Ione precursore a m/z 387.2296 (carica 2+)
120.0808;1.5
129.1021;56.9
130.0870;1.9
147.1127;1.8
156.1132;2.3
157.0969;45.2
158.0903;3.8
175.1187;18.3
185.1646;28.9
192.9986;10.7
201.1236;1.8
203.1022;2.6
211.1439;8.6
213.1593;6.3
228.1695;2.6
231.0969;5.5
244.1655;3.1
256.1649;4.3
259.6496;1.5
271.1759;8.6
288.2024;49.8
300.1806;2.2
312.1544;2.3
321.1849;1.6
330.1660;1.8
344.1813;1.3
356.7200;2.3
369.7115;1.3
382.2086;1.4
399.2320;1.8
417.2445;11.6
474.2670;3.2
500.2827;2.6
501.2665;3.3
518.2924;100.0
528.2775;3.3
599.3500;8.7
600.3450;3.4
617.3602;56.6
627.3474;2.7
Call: ISVGELR
Match confidence: 0.70
Lower-ranked matches: other, probability 0.30
Fragment ions:
158.0903 → y1-NH3
175.1187 → y1
201.1236 → b2
271.1759 → y2-NH3
288.2024 → y2
399.2320 → y3-H2O
417.2445 → y3
474.2670 → y4

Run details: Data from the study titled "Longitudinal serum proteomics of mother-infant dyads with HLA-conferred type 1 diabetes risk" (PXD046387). Organism(s): Homo sapiens. Serum diluted in 8 M urea, reduced (DTT), alkylated (IAA), trypsin digested, SepPak desalted; 500 ng on EASY-nLC 1200 with 40 cm C18 column, Q Exactive HF, data-dependent top-15 HCD. Sample conditions: material: serum; clinical group: HLA-conferred type 1 diabetes risk; time: time of delivery. The proteins were cleaved with trypsin. Acquisition: HCD on Q Exactive HF.